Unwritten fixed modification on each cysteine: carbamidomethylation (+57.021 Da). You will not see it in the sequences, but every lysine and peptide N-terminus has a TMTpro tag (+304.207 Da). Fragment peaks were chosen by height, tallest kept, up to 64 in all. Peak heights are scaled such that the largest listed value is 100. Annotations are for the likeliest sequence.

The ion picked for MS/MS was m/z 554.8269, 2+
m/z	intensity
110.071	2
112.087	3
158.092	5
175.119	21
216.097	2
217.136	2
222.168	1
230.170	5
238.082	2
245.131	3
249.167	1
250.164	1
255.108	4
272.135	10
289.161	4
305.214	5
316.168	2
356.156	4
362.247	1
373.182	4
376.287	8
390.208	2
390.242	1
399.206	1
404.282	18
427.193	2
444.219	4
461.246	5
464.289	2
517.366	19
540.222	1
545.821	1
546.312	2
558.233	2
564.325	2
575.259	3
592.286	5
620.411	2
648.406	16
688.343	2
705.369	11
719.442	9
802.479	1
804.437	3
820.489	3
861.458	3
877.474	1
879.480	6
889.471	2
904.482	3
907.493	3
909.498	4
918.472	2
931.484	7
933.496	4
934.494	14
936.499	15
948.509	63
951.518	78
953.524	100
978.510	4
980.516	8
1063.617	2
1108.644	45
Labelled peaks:
175.119 → y1 +R
289.161 → y2 +N
390.208 → y3 +T
461.246 → y4 +A
592.286 → y5 +M
705.369 → y6 +L
404.282 → b1 +V
517.366 → b2 +L
648.406 → b3 +M
719.442 → b4 +A
820.489 → b5 +T
158.092 → y1-NH3
272.135 → y2-NH3
373.182 → y3-NH3
444.219 → y4-NH3
575.259 → y5-NH3
688.343 → y6-NH3
802.479 → b5-H2O
376.287 → a1
620.411 → a3
545.821 → p-H2O^2
546.312 → p-NH3^2
1108.644 → p
316.168 → int LMA
112.087 → Imm-R-NH3
305.214 → whole tag
Top candidate: VLMATNR
Conf.: uncertain, 60%
Competing matches: VIMATNR, outside chance, 35%
The sequence fits with Ile and with Leu.

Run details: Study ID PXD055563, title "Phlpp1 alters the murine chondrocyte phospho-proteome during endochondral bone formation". The sample material stems from Mus musculus. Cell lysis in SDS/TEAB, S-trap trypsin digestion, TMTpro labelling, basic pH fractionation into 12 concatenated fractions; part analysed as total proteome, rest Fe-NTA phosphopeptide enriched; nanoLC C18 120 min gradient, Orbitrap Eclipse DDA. Sample conditions: material: chondrocytes; extract: total protein (unenriched); fraction: 11. The protease here was trypsin.